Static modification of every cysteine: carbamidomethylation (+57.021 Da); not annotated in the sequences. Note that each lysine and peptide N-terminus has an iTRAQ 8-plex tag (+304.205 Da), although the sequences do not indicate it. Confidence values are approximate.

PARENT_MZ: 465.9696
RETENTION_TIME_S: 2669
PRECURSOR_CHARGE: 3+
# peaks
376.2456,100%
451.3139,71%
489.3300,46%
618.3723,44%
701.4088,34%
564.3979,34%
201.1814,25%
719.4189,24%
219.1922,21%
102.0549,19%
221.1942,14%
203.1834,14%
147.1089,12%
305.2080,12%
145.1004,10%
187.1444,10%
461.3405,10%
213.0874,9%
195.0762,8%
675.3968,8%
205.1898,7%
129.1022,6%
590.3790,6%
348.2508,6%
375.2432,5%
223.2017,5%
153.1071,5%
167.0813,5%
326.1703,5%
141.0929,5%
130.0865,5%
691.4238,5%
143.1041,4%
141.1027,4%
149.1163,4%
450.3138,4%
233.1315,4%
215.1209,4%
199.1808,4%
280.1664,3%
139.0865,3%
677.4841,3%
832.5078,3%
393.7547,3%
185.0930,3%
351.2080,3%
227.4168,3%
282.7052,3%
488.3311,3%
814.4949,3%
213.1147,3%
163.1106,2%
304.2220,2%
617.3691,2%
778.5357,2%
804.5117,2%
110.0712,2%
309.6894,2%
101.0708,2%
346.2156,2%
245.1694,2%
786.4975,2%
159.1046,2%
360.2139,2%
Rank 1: ALETLIK - 0.70; or AIETLIK - 0.15; or ALETILK - 0.15
I/L variants: identical fragment masses.
Precursor neutral mass: 1394.887 Da
Annotated peaks (first sequence):
| m/z | ion |
|---|---|
| 102.0549 | E immonium |
| 282.7052 | y2²⁺ |
| 305.2080 | tag ion |
| 348.2508 | a1 |
| 376.2456 | b1 |
| 451.3139 | y1 |
| 461.3405 | a2 |
| 489.3300 | b2 |
| 564.3979 | y2 |
| 590.3790 | a3 |
| 618.3723 | b3 |
| 677.4841 | y3 |
| 691.4238 | a4 |
| 701.4088 | b4-H2O |
| 719.4189 | b4 |
| 778.5357 | y4 |
| 804.5117 | a5 |
| 814.4949 | b5-H2O |
| 832.5078 | b5 |

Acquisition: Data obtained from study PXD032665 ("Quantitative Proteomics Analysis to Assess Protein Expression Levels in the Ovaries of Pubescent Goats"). The analysed material came from Capra hircus. Conditions of this sample: strain: Anhui white goat; material: ovary; itraq mix: prepubertal and pubertal ovaries. Proteolysis was carried out with trypsin. What were the spectra measured on? Q Exactive HF.